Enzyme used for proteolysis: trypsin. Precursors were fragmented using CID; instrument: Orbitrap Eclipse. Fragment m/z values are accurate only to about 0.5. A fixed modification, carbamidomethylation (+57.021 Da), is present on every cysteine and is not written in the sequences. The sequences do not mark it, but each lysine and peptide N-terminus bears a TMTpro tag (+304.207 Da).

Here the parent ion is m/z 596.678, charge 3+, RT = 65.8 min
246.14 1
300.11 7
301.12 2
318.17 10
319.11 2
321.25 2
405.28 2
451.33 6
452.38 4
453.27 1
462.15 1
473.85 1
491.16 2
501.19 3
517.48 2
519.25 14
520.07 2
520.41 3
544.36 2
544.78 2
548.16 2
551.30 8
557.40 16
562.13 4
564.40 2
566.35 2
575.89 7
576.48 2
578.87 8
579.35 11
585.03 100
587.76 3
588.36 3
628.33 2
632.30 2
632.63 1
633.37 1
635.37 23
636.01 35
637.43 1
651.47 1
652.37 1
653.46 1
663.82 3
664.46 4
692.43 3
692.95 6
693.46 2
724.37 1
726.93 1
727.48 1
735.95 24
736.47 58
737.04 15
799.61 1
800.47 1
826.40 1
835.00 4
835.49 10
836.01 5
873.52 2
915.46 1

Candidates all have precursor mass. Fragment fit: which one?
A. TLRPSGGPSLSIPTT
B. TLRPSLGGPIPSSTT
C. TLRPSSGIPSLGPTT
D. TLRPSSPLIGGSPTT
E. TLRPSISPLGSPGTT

D, i.e. TLRPSSPLIGGSPTT. Matched b and y ions: 7 for A, 3 for B, 6 for C, 12 for D and 7 for E.

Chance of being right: 99%
Labelled peaks:
735.95	b12^2
635.37	y13^2 or b9^2
519.25	y6 or b2
579.35	b8^2
318.17	y3
300.11	y3-18
835.00	b14^2
663.82	b10^2
405.28	y4